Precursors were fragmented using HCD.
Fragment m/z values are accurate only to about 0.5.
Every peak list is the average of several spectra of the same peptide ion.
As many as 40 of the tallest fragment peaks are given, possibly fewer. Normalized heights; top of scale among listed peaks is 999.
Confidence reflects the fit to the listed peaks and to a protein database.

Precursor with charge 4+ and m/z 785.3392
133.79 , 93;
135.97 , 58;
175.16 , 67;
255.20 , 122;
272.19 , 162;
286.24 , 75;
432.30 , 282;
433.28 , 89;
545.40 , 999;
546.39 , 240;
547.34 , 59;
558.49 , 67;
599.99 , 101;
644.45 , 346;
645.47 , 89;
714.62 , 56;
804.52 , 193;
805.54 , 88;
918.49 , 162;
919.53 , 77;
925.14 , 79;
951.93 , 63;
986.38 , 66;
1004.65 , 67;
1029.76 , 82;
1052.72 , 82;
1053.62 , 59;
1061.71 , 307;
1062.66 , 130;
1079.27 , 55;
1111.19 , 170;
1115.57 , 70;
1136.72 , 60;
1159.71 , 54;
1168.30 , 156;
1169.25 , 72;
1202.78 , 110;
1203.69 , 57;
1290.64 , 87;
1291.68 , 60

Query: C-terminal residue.
R, arginine.

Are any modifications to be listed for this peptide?
Reportable modification: yes; oxidation on M4, carbamidomethylation on C22 and carbamidomethylation on C25.

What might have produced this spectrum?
{"DGLM(+15.99)ATHDEETANYFHGTDVNC(+57.02)VLC(+57.02)PR": "99%"}

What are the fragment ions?
175.16: y1, 255.20: y2-17, 272.19: y2, 286.24: b3, 432.30: y3, 545.40: y4, 546.39: y4 13C, 558.49: b10(2+), 599.99: b11-18(2+), 644.45: y5, 645.47: y5 13C, 714.62: y12(2+), 804.52: y6, 805.54: y6 13C, 918.49: y7, 919.53: y7 13C, 925.14: b16(2+), 951.93: y24(3+), 986.38: b9, 1052.72: b19-18(2+), 1061.71: b19(2+), 1111.19: b20(2+), 1168.30: b21(2+), 1290.64: y11, 1291.68: y11 13C

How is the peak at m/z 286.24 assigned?
m/z 286.24, ion b3, the first 3 residues (DGL), charge 1+.

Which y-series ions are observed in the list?
y1, y2, y3, y4, y5, y6, y7, y11, y12 and y24.

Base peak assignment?
It is y4 at m/z 545.40: the last 4 residues (LCPR), charge 1+.